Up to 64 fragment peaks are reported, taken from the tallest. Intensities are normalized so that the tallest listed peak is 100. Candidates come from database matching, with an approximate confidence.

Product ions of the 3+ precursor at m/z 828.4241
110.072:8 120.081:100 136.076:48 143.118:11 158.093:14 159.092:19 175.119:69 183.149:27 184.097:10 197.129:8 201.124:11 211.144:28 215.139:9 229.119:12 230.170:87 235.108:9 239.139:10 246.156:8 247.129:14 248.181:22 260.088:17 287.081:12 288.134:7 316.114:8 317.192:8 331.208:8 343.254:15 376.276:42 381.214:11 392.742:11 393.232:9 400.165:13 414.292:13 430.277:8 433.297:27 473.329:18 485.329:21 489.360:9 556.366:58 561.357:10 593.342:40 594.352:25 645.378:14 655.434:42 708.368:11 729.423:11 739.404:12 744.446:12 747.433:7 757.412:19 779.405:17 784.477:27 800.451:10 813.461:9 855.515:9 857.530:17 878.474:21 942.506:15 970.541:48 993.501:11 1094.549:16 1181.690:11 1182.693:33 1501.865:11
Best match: (tmt)-LAAAVEADFSNATDVADYLAAR, confident
PTMs: a TMT 6/10/11-plex tag on the N-terminus | Formula: C106[13C]4H172N27[15N]O37 | Calculated monoisotopic mass: 2482.2543 Da | Precursor error: -1.5 ppm | Share of listed intensity explained: 56% | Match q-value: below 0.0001 | Neutral mass: 2482.250 Da | Residues the ladder does not order: F9-A12
Fragment ions:
110.072 8 unassigned
120.081 100 imm. F
136.076 48 imm. Y
143.118 11 unassigned
158.093 14 y1-17
159.092 19 unassigned
175.119 69 y1
183.149 27 unassigned
184.097 10 unassigned
197.129 8 unassigned
201.124 11 internal-VE-28
211.144 28 unassigned
215.139 9 unassigned
229.119 12 internal-VE
230.170 87 cleaved tag
235.108 9 internal-FS
239.139 10 unassigned
246.156 8 y2
247.129 14 unassigned
248.181 22 unassigned
260.088 17 unassigned
287.081 12 unassigned
288.134 7 unassigned
316.114 8 internal-EAD
317.192 8 y3
331.208 8 unassigned
343.254 15 b1
376.276 42 unassigned
381.214 11 unassigned
392.742 11 unassigned
393.232 9 unassigned
400.165 13 unassigned
414.292 13 b2
430.277 8 y4
433.297 27 unassigned
473.329 18 unassigned
485.329 21 b3
489.360 9 unassigned
556.366 58 b4
561.357 10 unassigned
593.342 40 y5
594.352 25 unassigned
645.378 14 unassigned
655.434 42 b5
708.368 11 y6
729.423 11 unassigned
739.404 12 unassigned
744.446 12 unassigned
747.433 7 unassigned
757.412 19 unassigned
779.405 17 y7
784.477 27 b6
800.451 10 unassigned
813.461 9 unassigned
855.515 9 b7
857.530 17 unassigned
878.474 21 y8
942.506 15 unassigned
970.541 48 b8
993.501 11 y9
1094.549 16 y10
1181.690 11 unassigned
1182.693 33 unassigned
1501.865 11 unassigned

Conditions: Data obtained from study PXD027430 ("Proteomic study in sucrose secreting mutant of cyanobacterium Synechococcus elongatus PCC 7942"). Organism: Synechococcus elongatus PCC 7942 = FACHB-805. Protein pellets digested with trypsin in ammonium bicarbonate/trifluoroethanol after TCEP/iodoacetamide; C18 StageTip cleanup; TMT labelling, pooled, SepPak cleanup; nanoLC C18 125 min gradient; Q Exactive HF-X, top-10 HCD. Sample conditions: strain: PCC 7942. The protease here was trypsin.